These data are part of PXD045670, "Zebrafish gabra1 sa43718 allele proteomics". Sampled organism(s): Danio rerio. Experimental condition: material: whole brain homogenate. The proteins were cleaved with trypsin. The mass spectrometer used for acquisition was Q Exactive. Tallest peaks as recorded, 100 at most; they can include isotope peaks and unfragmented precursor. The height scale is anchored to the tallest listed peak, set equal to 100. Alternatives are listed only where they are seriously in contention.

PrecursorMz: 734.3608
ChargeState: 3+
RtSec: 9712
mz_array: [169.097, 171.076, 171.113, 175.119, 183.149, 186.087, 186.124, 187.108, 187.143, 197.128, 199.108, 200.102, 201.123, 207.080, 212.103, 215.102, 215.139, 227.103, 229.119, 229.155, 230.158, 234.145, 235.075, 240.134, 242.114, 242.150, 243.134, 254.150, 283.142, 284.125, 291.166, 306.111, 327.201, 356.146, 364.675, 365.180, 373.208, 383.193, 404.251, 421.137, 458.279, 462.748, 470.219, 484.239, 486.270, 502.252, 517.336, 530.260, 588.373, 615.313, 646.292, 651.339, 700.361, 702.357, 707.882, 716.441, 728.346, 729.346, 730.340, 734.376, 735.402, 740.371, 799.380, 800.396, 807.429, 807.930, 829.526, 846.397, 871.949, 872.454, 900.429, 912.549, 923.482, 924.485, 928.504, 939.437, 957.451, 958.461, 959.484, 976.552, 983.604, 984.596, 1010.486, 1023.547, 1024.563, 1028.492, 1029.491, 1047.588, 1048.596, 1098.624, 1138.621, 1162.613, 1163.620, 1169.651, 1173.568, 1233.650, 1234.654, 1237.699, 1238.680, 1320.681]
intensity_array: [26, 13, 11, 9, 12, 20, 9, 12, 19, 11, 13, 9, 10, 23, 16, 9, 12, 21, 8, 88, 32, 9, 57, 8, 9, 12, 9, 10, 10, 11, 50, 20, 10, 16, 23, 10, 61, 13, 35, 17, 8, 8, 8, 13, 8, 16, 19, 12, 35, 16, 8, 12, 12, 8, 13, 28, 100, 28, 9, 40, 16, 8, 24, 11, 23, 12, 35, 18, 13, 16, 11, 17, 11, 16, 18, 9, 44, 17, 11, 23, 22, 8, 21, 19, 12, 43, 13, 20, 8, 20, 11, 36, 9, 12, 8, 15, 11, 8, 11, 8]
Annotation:
373.208: y3 +PEK
187.108: y3++
502.252: y4 +E
728.346: y6 +PE
364.675: y6++
799.380: y7 +A
900.429: y8 +T
957.451: y9 +G
1028.492: y10 +A
215.102: b2 +VD
383.193: b4 +PA
530.260: b5 +F
700.361: b7 +GL
1173.568: b12
484.239: y4-H2O
939.437: y9-H2O
470.219: y9-H2O++
1010.486: y10-H2O
242.150: int(GIA)
284.125: int(DPA)
356.146: int(PEE)
486.270: int(PAFGL)
615.313: int(PAFGLE)
365.180: y6++ 13C
729.346: y6 13C
958.461: y9 13C
1029.491: y10 13C
Possible sequences:
1) VDPAFGLESSGIAGTAPEEPEK - 99%
Explained intensity: 31% | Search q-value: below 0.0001 | Protein match: SWI/SNF complex subunit SMARCC1 isoform X1 (smarcc1a, F1Q9K1) | Position in protein: 745-766 | Taxon: Danio rerio | Precursor neutral mass: 2200.061 Da
Likely co-fragmented peptide: M(ox)SADAM(ox)LQALLGSK (2+, m/z 734.36): y2 234.145, b2 235.075, y3 291.166, b3 306.111, y4 404.251, b4 421.137, y5 517.336, y6 588.373, y9 976.552, y10 1047.588, y11 1162.613, y12 1233.650, y13 1320.681